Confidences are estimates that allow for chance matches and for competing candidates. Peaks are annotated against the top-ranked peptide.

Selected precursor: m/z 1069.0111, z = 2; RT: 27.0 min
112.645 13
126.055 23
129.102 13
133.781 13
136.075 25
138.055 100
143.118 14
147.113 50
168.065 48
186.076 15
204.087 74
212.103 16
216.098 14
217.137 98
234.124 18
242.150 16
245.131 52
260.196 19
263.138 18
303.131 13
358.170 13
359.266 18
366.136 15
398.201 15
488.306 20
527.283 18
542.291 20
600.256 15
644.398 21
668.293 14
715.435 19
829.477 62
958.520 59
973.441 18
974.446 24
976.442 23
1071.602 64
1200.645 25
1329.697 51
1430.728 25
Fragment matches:
- y1, 147.113
- y2, 260.196
- y3, 359.266
- y4, 488.306
- y6, 644.398
- y7, 715.435
- y8, 829.477
- y9, 958.520
- y10, 1071.602
- y11, 1200.645
- y12, 1329.697
- y13, 1430.728
- b2, 245.131
- y1-H2O, 129.102
- a2, 217.137
- int(TN), 216.098
- int(STN), 303.131
Matches: {"MISTNC(+57.02)TEELENAGVEVLK": "99%"}
Mods: carbamidomethylation on C6 | Chemical formula: C88H149N23O34S2 | Theoretical neutral mass: 2136.0079 Da | Error: -0.1 ppm | Intensity explained: 52% | Bond coverage: 13 of 18 | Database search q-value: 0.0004 | Protein: Glutathione reductase, mitochondrial (GSR, P00390) | Location: 273-291 | Termini: one end was not made by the enzyme | Order not fixed by the main ion series: M1-I2, S3-C6, G14-V15

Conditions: The origin of the sample is Homo sapiens. Sample details: material: sputum. Digestion: trypsin. MS/MS acquired on Q Exactive HF.